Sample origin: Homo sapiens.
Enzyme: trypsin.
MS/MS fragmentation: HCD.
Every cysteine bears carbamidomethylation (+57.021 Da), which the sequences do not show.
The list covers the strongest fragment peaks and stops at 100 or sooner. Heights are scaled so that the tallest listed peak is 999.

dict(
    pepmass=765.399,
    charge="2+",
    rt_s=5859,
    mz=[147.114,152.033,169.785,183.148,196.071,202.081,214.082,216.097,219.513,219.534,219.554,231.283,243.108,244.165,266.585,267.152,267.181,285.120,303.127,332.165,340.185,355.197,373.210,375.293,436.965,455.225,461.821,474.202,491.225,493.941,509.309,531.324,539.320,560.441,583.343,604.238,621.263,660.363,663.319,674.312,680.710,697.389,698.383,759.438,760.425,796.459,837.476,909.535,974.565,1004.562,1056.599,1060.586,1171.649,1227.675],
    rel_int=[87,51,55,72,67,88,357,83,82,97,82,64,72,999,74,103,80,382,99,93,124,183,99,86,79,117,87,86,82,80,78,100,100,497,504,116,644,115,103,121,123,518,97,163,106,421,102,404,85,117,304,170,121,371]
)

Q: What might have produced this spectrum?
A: [Carbamyl]-STAGNFLVNPLEPK [99%]

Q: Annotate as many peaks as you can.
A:
m/z 147.114: y1
m/z 244.165: y2
m/z 373.210: y3
m/z 583.343: y5
m/z 697.389: y6
m/z 796.459: y7
m/z 909.535: y8
m/z 1056.599: y9
m/z 1227.675: y11
m/z 303.127: b3
m/z 474.202: b5
m/z 621.263: b6
m/z 355.197: y3-H2O
m/z 214.082: b2-H2O
m/z 285.120: b3-H2O
m/z 604.238: b6-NH3
m/z 243.108: int AGN
m/z 340.185: int PLE

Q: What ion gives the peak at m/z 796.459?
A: Assignment for m/z 796.459: y7, i.e. the last 7 residues (VNPLEPK), charge 1+.

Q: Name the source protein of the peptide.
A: SRSF protein kinase 1 (SRPK1, Q96SB4), residues 473 to 486.